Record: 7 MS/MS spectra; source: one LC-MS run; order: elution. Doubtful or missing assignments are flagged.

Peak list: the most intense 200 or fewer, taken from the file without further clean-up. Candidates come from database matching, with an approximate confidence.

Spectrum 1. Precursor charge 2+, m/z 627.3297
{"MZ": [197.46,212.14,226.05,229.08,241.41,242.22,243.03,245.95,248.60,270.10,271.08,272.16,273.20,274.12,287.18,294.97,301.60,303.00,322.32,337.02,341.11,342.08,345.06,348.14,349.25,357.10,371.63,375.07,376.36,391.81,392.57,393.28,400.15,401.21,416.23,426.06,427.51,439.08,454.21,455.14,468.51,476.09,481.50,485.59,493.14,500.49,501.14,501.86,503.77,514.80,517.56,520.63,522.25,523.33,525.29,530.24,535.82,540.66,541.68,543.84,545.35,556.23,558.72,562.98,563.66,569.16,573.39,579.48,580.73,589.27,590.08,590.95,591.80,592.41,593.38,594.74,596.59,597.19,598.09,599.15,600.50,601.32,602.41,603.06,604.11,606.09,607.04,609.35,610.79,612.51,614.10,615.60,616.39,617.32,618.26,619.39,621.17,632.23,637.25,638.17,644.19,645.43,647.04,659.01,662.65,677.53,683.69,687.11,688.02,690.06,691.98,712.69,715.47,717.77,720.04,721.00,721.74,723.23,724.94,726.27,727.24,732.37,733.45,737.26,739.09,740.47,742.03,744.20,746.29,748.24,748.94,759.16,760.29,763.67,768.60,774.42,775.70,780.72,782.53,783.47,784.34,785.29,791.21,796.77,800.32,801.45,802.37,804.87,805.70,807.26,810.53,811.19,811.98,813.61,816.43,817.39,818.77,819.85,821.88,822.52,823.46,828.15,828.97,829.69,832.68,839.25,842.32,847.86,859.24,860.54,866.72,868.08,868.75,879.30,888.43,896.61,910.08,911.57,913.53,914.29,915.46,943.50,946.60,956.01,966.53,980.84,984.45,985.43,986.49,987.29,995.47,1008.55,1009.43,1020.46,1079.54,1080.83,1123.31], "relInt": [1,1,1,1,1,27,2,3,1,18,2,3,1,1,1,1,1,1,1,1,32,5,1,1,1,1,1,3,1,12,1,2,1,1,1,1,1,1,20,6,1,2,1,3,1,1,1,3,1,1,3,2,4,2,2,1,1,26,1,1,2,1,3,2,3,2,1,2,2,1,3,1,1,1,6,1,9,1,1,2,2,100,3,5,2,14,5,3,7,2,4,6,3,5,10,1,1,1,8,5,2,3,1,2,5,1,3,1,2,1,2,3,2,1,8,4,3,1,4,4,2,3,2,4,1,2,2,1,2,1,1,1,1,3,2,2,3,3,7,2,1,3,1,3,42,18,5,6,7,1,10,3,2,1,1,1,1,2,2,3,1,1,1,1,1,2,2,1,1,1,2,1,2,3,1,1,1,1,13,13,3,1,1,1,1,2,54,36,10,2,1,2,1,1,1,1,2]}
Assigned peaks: y3 (375.07) | y4 (522.25) | y5 (637.25) | y6 (800.32) | y7 (913.53) | y8 (984.45) | b2 (270.10) | b3 (341.11) | b4 (454.21) | b5 (617.32) | b6 (732.37) | y6-18^2+ (391.81) | a2 (242.22) | precursor-18^2+ (618.26) | b4 isotope (455.14) | y6 isotope (801.45) | y8 isotope (985.43)
Top hit: [Carbamidomethyl]-VIALYDFEAR - 0.70; other - 0.30

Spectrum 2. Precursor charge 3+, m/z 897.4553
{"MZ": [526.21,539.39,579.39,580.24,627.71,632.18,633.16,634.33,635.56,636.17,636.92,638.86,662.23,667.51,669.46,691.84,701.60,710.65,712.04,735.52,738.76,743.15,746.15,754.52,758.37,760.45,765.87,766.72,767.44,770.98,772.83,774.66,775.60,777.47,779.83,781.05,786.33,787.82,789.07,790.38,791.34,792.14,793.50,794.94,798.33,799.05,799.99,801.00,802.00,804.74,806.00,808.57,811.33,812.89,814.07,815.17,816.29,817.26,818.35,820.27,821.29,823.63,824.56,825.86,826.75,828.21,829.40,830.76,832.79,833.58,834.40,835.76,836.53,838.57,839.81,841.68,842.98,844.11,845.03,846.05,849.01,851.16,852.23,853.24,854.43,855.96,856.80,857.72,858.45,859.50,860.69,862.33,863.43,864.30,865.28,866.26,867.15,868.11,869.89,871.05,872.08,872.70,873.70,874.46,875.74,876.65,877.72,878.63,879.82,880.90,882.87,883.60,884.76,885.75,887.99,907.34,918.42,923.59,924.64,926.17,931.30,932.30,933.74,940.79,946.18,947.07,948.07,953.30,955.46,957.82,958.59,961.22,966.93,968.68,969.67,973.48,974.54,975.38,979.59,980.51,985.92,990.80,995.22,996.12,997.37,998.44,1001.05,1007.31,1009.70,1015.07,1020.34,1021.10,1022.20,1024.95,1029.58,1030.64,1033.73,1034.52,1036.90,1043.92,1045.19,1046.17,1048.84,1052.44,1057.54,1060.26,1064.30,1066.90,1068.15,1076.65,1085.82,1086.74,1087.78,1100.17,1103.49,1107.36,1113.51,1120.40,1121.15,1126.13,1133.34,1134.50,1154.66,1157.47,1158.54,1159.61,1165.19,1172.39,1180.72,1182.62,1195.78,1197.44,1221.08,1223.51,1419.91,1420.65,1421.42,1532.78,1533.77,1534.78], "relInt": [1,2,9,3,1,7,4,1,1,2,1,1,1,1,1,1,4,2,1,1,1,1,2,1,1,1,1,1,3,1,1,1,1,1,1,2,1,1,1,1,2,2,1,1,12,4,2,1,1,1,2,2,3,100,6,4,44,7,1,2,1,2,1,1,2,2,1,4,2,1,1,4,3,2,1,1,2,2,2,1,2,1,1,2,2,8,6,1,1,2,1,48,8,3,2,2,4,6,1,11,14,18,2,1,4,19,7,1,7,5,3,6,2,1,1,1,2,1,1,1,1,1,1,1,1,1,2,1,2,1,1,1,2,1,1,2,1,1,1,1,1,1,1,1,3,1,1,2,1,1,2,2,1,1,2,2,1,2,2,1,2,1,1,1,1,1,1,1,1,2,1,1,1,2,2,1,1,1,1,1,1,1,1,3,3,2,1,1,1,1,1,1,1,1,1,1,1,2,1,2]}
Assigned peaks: no assignments
Top hit: unidentified

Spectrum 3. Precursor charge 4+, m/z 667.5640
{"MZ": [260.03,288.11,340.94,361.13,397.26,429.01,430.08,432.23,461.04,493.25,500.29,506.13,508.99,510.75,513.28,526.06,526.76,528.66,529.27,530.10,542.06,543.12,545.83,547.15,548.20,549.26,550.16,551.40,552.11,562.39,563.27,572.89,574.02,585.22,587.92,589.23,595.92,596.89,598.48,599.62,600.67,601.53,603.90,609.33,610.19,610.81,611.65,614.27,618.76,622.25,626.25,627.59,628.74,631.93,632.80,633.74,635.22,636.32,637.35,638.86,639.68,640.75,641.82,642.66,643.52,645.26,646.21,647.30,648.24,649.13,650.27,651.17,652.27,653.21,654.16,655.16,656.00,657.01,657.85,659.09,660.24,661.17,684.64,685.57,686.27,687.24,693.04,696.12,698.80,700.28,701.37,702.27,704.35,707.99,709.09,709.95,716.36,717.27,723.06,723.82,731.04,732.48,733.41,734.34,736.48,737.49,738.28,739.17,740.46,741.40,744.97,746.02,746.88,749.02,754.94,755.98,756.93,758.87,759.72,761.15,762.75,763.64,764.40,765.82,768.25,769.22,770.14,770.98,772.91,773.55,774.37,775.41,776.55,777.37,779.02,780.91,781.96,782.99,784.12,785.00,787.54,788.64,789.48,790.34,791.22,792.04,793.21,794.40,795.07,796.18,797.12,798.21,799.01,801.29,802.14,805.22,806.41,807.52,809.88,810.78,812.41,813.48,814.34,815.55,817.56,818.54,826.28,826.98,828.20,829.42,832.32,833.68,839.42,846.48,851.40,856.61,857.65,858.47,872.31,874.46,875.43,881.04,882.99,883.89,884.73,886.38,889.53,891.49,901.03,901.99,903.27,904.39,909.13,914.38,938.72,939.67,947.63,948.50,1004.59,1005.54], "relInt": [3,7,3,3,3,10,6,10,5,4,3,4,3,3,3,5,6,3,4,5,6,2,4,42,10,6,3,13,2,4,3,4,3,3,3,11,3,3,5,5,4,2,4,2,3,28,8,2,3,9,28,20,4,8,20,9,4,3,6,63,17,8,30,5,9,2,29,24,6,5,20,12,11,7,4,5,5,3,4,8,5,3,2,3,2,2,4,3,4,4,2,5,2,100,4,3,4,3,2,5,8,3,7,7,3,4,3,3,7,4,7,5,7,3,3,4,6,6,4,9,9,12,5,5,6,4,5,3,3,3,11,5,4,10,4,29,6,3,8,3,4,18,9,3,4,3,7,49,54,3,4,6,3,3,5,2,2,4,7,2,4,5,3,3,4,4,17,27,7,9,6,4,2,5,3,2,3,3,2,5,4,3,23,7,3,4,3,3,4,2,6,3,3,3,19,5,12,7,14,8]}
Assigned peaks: y4 (432.23) | y5 (547.15) | y7 (774.37) | y13^2+ (762.75) | b14^2+ (826.28) | b15^2+ (882.99) | b15^3+ (589.23) | b16^2+ (947.63) | b17^2+ (1004.59) | b18^3+ (707.99) | y5 isotope (548.20) | y7 isotope (775.41)
Top hit: [Carbamidomethyl]-HQAFMAELASHQGWLENIDAEGR - 0.50; HQAFMAELASH[Carbamidomethyl]QGWLENIDAEGR - 0.05; H[Carbamidomethyl]QAFMAELASHQGWLENIDAEGR - 0.05; HQAFM[Carbamidomethyl]AELASHQGWLENIDAEGR - 0.05; other - 0.35

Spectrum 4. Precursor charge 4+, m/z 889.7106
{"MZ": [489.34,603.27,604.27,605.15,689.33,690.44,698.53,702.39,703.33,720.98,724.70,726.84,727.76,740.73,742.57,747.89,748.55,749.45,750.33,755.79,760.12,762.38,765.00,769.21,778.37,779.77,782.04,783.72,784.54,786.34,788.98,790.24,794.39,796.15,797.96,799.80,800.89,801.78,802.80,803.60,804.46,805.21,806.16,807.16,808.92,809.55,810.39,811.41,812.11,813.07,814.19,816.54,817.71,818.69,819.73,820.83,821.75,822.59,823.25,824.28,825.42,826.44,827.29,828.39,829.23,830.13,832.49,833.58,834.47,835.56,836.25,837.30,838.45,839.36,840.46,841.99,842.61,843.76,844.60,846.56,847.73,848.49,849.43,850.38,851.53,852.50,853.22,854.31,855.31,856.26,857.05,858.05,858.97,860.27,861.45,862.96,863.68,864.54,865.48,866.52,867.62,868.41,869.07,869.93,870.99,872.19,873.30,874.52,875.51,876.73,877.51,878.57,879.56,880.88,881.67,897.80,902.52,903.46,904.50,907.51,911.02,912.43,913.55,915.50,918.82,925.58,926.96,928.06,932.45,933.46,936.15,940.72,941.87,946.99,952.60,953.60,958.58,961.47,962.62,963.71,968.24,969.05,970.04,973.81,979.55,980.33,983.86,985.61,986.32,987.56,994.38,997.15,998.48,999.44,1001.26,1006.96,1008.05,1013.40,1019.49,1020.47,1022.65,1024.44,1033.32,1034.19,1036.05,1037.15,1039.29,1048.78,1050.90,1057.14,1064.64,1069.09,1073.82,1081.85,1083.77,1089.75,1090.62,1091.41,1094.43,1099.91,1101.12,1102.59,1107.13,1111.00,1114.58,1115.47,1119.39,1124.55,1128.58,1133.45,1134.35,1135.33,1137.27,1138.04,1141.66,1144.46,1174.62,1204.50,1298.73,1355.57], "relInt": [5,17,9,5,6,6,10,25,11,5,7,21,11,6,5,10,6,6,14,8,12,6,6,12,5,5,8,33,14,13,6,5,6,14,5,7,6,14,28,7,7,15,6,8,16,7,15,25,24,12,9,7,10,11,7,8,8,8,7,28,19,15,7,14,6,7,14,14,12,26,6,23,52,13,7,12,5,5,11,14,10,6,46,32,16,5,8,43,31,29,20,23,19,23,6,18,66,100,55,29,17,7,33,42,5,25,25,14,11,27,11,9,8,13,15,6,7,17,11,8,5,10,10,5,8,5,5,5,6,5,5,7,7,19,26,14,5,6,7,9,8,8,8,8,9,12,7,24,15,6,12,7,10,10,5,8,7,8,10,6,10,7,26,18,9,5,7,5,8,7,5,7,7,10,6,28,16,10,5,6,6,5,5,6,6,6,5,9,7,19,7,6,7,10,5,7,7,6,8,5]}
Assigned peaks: no assignments
Top hit: unidentified

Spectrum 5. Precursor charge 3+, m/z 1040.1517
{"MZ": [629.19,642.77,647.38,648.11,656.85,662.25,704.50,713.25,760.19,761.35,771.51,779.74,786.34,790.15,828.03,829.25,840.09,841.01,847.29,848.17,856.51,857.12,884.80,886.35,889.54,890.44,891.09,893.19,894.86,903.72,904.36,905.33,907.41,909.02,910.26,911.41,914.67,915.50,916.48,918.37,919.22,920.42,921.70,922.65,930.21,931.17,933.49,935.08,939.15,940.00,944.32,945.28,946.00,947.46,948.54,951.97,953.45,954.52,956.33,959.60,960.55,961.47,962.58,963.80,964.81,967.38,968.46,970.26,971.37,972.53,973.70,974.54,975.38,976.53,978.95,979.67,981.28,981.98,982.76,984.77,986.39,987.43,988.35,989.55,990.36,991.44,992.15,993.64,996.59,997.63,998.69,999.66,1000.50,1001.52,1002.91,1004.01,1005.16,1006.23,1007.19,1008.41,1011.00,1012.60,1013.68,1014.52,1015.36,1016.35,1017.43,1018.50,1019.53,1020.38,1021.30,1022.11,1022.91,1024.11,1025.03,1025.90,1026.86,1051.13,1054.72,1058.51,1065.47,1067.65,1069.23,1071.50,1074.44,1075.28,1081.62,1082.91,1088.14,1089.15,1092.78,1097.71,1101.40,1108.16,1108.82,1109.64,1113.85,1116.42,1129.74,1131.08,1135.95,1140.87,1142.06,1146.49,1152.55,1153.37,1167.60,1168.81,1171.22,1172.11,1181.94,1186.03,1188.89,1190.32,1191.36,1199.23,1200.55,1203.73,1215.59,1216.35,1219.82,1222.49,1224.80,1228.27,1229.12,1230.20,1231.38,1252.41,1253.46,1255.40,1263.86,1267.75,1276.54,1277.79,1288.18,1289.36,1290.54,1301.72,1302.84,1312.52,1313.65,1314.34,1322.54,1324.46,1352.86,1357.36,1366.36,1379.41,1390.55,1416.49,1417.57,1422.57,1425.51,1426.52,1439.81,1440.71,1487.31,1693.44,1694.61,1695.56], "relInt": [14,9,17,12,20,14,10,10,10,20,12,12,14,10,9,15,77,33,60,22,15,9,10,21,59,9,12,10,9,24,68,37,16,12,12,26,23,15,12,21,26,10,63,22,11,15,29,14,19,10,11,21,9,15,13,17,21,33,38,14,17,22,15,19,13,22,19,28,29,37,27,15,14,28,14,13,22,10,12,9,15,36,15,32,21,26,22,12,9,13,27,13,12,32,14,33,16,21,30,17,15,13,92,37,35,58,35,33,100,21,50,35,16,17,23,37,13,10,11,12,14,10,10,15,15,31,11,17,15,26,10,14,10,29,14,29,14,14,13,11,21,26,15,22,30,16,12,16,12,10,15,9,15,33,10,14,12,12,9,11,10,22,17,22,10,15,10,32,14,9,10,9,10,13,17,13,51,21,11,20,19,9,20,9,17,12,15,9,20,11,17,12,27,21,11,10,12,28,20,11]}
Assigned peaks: y6 (760.19) | y8 (904.36) | y10 (1146.49) | y12 (1390.55) | y17^2+ (960.55) | b8 (956.33) | b11 (1312.52) | y7 or y15^2+ (847.29) | y8 isotope (905.33) | b11 isotope (1313.65)
Top hit: SRYGESYLDQILN[Deamidated]GMDEELGSLEELEK - 0.85; other - 0.15

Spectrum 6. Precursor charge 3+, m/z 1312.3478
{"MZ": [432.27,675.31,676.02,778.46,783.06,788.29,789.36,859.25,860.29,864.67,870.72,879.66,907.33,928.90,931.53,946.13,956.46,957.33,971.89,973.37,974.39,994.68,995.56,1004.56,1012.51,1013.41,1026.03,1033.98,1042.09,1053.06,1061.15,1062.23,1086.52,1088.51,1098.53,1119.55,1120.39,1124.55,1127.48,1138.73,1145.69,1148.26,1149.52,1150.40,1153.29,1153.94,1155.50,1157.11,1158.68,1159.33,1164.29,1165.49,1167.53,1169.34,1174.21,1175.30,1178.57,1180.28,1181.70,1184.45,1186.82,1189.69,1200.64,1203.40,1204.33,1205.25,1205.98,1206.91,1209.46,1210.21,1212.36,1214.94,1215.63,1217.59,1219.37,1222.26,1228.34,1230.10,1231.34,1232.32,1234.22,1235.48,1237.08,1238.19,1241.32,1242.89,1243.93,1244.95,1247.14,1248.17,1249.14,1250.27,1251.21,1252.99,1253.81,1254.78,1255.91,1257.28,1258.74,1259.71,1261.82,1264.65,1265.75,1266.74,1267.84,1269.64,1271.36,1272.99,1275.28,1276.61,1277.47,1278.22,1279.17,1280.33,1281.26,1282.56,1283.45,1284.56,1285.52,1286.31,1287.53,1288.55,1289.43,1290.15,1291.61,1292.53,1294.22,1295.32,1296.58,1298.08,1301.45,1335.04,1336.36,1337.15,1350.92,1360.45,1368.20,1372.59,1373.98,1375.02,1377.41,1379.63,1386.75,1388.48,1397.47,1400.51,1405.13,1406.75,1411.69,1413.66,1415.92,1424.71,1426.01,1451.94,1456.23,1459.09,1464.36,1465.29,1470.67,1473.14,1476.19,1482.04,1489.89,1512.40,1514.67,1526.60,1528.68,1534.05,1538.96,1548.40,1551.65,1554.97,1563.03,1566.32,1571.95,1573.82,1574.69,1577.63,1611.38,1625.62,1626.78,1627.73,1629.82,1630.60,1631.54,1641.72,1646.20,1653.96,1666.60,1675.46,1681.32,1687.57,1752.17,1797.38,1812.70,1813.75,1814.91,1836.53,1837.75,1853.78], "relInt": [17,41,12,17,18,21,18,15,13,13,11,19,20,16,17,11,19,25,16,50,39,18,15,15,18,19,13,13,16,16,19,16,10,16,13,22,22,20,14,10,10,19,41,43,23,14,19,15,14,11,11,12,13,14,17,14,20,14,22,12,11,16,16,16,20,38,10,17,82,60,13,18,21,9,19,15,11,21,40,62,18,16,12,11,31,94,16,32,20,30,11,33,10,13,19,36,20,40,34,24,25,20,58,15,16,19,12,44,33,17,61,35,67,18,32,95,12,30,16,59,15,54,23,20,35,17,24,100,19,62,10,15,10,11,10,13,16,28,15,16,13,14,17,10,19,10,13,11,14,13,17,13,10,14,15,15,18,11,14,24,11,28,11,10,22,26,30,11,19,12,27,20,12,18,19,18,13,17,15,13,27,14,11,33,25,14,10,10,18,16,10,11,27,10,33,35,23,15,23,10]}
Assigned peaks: y4 (432.27) | y6 (675.31) | y7 (788.29) | y9 (973.37) | y10 (1086.52) | y17 (1812.70) | y32^3+ (1150.40) | b26^2+ (1368.20) | b27^2+ (1424.71) | b30^2+ (1573.82) | b31^2+ (1630.60) | b32^2+ (1687.57) | y18^2+ or y9-17 (956.46) | y9 isotope (974.39) | y17 isotope (1813.75)
Top hit: STLLATIQEHGYPTINLGIVGDNPDDLLNALNEGISR as its M+1 isotope - 0.45; STLLATIQEHGYPTINLGIVGDN[Deamidated]PDDLLNALNEGISR - 0.15; STLLATIQEHGYPTIN[Deamidated]LGIVGDNPDDLLNALNEGISR - 0.10; other - 0.30

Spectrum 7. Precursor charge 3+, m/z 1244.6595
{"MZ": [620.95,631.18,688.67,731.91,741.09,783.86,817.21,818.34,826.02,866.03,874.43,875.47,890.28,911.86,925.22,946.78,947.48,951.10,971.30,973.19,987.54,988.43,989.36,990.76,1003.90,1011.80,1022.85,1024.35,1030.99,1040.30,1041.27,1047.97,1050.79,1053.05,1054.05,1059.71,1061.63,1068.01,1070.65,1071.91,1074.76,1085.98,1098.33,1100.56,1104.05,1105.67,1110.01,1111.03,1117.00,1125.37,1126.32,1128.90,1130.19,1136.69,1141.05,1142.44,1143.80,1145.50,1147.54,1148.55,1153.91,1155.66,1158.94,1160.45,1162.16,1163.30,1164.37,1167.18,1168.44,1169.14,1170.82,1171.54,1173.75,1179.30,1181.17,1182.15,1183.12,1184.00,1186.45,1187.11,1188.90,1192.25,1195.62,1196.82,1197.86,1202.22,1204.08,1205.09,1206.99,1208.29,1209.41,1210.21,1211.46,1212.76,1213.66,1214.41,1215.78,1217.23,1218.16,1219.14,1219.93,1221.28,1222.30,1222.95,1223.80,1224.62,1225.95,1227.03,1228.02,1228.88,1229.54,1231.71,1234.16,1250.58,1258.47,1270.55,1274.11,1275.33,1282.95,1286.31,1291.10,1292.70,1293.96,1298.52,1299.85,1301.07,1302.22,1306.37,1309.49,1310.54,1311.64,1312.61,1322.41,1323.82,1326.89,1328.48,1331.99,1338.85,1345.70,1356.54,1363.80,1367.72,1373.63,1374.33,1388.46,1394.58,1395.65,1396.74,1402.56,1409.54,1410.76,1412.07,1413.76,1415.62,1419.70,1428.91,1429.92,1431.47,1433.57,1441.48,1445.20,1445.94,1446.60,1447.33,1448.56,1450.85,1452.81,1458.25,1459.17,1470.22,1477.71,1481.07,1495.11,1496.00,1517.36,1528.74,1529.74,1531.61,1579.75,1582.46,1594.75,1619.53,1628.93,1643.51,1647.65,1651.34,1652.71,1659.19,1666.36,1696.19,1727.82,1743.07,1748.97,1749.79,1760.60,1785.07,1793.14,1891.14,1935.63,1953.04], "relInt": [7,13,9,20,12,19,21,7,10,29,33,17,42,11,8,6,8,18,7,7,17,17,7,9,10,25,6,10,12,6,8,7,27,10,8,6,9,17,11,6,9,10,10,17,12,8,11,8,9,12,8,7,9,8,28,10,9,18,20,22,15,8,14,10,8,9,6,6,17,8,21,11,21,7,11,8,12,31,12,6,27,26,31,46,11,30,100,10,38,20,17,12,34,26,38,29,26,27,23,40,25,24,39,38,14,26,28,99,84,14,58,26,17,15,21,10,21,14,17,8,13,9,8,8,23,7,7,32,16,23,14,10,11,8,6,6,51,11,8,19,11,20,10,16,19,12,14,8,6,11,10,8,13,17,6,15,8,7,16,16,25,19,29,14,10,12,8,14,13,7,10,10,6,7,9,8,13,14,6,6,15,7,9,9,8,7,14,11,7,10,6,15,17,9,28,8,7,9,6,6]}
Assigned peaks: y9 (874.43) | y10 (987.54) | y11 (1147.54) | y12 (1310.54) | y13 (1409.54) | y16^2+ (890.28) | y17^2+ (946.78) | y21^2+ (1160.45) | y22^2+ (1217.23) | y26^2+ (1445.20) | y27^2+ (1495.11) | y29^2+ (1594.75) | y31^2+ (1696.19) | y32^2+ (1760.60) | y33^3+ (1206.99) | b11 (1186.45) | b13 (1413.76) | b16 (1727.82) | b20^2+ (1105.67) | b21^2+ (1162.16) | b22^2+ (1211.46) | b26^2+ (1458.25) | y9 isotope (875.47) | y12 isotope (1311.64)
Top hit: IVEN[Deamidated]SEAVTEILNNAELLKQIVYC[Carbamidomethyl]IGGENLSVAK - 0.50; IVENSEAVTEILNNAELLKQIVYC[Carbamidomethyl]IGGENLSVAK as its M+1 isotope - 0.20; other - 0.30

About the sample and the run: For digestion, trypsin was used. The peptide ions were fragmented by CID. Expect fragment mass errors of up to 0.5 m/z.